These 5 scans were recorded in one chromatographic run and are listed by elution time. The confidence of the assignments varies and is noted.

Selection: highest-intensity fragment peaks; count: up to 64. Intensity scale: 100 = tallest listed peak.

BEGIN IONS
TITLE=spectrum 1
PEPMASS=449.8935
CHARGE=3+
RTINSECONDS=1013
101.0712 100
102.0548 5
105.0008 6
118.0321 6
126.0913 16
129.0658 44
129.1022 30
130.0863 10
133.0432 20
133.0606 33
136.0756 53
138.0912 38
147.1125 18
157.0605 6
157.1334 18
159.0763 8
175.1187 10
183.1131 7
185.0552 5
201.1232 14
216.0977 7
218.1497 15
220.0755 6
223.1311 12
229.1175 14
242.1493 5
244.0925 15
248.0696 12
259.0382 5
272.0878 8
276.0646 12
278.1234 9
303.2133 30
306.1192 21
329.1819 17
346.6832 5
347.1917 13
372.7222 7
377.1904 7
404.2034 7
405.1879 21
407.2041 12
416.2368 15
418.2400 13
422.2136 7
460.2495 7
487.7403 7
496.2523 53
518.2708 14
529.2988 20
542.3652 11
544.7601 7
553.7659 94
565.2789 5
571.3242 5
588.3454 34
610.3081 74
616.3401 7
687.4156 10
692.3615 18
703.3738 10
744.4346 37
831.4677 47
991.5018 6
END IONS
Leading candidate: GALDC(cam)SGVK(ac)DRK, probability 0.90
Mass error: -1.9 ppm; Bond coverage: 10 of 11; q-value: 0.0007
Peak identities:
| m/z | ion |
|---|---|
| 147.1125 | y1 |
| 303.2133 | y2 |
| 418.2400 | y3 |
| 588.3454 | y4 |
| 687.4156 | y5 |
| 744.4346 | y6 |
| 372.7222 | y6++ |
| 831.4677 | y7 |
| 416.2368 | y7++ |
| 991.5018 | y8 |
| 496.2523 | y8++ |
| 553.7659 | y9++ |
| 610.3081 | y10++ |
| 407.2041 | y10+++ |
| 129.0658 | b2 |
| 242.1493 | b3 |
| 129.1022 | y1-H2O |
| 130.0863 | y1-NH3 |
| 571.3242 | y4-NH3 |
| 487.7403 | y8-NH3++ |
| 544.7601 | y9-H2O++ |
| 101.0712 | a2 |
| 201.1232 | LD-CO internal |
| 220.0755 | C(cam)S-CO internal |
| 229.1175 | LD internal |
| 248.0696 | C(cam)S internal |
| 276.0646 | DC(cam) internal |
| 126.0913 | immonium K(ac)-NH3 |
| 133.0432 | immonium C(cam) |

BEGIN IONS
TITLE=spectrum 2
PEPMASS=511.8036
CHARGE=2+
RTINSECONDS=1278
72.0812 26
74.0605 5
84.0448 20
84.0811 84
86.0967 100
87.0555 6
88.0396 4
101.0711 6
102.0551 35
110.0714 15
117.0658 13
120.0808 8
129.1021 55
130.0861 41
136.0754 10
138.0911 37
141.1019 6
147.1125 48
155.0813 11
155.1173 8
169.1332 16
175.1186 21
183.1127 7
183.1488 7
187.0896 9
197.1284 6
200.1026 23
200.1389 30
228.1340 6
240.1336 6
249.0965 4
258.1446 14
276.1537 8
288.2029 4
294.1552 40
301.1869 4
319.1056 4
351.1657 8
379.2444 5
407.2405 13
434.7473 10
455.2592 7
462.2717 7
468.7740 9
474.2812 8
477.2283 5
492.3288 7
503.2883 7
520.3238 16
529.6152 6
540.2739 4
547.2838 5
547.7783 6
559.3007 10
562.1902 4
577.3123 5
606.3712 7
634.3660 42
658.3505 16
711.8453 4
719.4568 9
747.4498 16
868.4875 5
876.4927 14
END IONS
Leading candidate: VH(cam)IINLEK, probability 0.70
Peak identities:
| m/z | ion |
|---|---|
| 147.1125 | y1 |
| 276.1537 | y2 |
| 462.2717 | y7++ |
| 294.1552 | b2 |
| 407.2405 | b3 |
| 520.3238 | b4 |
| 634.3660 | b5 |
| 747.4498 | b6 |
| 876.4927 | b7 |
| 129.1021 | y1-H2O |
| 130.0861 | y1-NH3 |
| 258.1446 | y2-H2O |
| 379.2444 | a3 |
| 492.3288 | a4 |
| 606.3712 | a5 |
| 719.4568 | a6 |
| 200.1389 | IN-CO internal |
| 228.1340 | IN internal |
| 72.0812 | immonium V |
| 84.0448 | immonium E-H2O |
| 84.0811 | immonium K-NH3 |
| 86.0967 | immonium L/I |
| 87.0555 | immonium N |
| 102.0551 | immonium E |
| 110.0714 | immonium H |

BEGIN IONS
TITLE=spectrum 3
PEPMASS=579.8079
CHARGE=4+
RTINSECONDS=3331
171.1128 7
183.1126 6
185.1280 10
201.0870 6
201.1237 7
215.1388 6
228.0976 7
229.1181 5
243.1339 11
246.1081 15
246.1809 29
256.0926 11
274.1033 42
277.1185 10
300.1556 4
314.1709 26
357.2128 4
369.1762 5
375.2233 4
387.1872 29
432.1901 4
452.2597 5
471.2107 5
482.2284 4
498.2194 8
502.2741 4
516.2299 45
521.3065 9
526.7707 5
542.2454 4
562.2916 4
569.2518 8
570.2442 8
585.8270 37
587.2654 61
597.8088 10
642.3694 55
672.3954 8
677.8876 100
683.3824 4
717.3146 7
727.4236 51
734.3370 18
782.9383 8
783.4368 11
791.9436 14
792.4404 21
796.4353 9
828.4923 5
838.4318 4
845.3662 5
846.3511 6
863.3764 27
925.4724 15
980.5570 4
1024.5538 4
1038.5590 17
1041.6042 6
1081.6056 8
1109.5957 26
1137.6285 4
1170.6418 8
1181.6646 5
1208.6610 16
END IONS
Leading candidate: SE(cam)LEAFEVALENVRPTVEVK, probability 0.40 or (cam)-SELEAFEVALENVRPTVEVK, probability 0.25
Peak identities for the first candidate:
| m/z | ion |
|---|---|
| 246.1809 | y2 |
| 375.2233 | y3 |
| 672.3954 | y6 |
| 828.4923 | y7 |
| 1041.6042 | y9 |
| 521.3065 | y9++ |
| 1170.6418 | y10 |
| 585.8270 | y10++ |
| 642.3694 | y11++ |
| 677.8876 | y12++ |
| 452.2597 | y12+++ |
| 727.4236 | y13++ |
| 791.9436 | y14++ |
| 274.1033 | b2 |
| 387.1872 | b3 |
| 516.2299 | b4 |
| 587.2654 | b5 |
| 734.3370 | b6 |
| 863.3764 | b7 |
| 357.2128 | y3-H2O |
| 782.9383 | y14-H2O++ |
| 783.4368 | y14-NH3++ |
| 256.0926 | b2-H2O |
| 369.1762 | b3-H2O |
| 498.2194 | b4-H2O |
| 569.2518 | b5-H2O |
| 845.3662 | b7-H2O |
| 246.1081 | a2 |
| 171.1128 | VA internal |
| 183.1126 | TV-H2O internal |
| 185.1280 | AL internal |
| 201.0870 | EA internal |
| 201.1237 | TV internal |
| 215.1388 | LE-CO internal |
| 229.1181 | EV internal |
| 243.1339 | LE internal |
| 277.1185 | FE internal |
| 300.1556 | E(cam)L internal |
| 314.1709 | LEA internal |
| 792.4404 | y14++ iso1 |

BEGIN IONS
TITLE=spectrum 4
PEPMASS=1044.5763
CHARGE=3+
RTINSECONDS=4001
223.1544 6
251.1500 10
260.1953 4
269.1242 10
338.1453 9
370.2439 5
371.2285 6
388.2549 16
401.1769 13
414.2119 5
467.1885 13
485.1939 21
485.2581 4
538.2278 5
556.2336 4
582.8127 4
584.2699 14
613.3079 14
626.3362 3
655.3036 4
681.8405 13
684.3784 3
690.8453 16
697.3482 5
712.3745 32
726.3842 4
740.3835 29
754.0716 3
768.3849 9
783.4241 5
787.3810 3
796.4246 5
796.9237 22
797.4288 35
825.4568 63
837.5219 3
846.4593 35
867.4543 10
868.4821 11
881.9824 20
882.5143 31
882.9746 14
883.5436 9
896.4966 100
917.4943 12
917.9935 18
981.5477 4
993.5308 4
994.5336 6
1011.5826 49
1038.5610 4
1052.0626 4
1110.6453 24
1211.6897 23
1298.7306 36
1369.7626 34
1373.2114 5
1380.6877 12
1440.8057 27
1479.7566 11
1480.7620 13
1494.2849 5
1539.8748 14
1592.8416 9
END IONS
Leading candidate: HIYAQVIAPNGSEVLVAASTVE(-h2o)KAIAEQLK, probability 0.15 or HIYAQVIAPNGSEVLVAASTVEKAIAE(-h2o)QLK, probability 0.10
Peak identities for the first candidate:
| m/z | ion |
|---|---|
| 260.1953 | y2 |
| 388.2549 | y3 |
| 1011.5826 | y9 |
| 1110.6453 | y10 |
| 1211.6897 | y11 |
| 1298.7306 | y12 |
| 1369.7626 | y13 |
| 1440.8057 | y14 |
| 1539.8748 | y15 |
| 251.1500 | b2 |
| 414.2119 | b3 |
| 613.3079 | b5 |
| 712.3745 | b6 |
| 825.4568 | b7 |
| 896.4966 | b8 |
| 582.8127 | b11++ |
| 1380.6877 | b13 |
| 690.8453 | b13++ |
| 1479.7566 | b14 |
| 740.3835 | b14++ |
| 1592.8416 | b15 |
| 796.9237 | b15++ |
| 846.4593 | b16++ |
| 881.9824 | b17++ |
| 917.4943 | b18++ |
| 370.2439 | y3-H2O |
| 371.2285 | y3-NH3 |
| 681.8405 | b13-H2O++ |
| 1052.0626 | b21-H2O++ |
| 223.1544 | a2 |
| 684.3784 | a6 |
| 1038.5610 | p-H2O+++ |
| 269.1242 | PNG internal |
| 584.2699 | PNGSEV internal |
| 797.4288 | b15++ iso1 |
| 917.9935 | b18++ iso1 |
| 1480.7620 | b14 iso1 |

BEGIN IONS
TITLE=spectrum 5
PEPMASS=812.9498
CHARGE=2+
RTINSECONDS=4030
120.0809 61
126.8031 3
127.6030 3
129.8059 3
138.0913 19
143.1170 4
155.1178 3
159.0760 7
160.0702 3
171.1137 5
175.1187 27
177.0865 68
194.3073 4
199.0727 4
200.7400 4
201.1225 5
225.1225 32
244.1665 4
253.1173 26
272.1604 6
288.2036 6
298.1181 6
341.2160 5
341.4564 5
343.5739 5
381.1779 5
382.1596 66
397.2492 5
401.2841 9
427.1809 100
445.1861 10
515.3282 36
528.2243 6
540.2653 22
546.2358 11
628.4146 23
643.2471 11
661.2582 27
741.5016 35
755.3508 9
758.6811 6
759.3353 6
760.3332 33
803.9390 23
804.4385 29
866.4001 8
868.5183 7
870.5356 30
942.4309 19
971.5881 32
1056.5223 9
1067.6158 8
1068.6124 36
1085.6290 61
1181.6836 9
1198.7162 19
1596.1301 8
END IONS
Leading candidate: SVE(-h2o)ELNTELLNLLR, probability 0.45 or SVEE(-h2o)LNTELLNLLR, probability 0.25 or S(-h2o)VEELNTELLNLLR, probability 0.20
Peak identities for the first candidate:
| m/z | ion |
|---|---|
| 175.1187 | y1 |
| 288.2036 | y2 |
| 401.2841 | y3 |
| 515.3282 | y4 |
| 628.4146 | y5 |
| 741.5016 | y6 |
| 870.5356 | y7 |
| 971.5881 | y8 |
| 1085.6290 | y9 |
| 1198.7162 | y10 |
| 427.1809 | b4 |
| 540.2653 | b5 |
| 755.3508 | b7 |
| 1067.6158 | y9-H2O |
| 1068.6124 | y9-NH3 |
| 1181.6836 | y10-NH3 |
| 866.4001 | b8-H2O |
| 803.9390 | p-H2O++ |
| 804.4385 | p-NH3++ |
| 341.2160 | LLN internal |

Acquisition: The sample: method: data-dependent acquisition. The proteins had been digested by trypsin. The spectra were recorded with HCD fragmentation.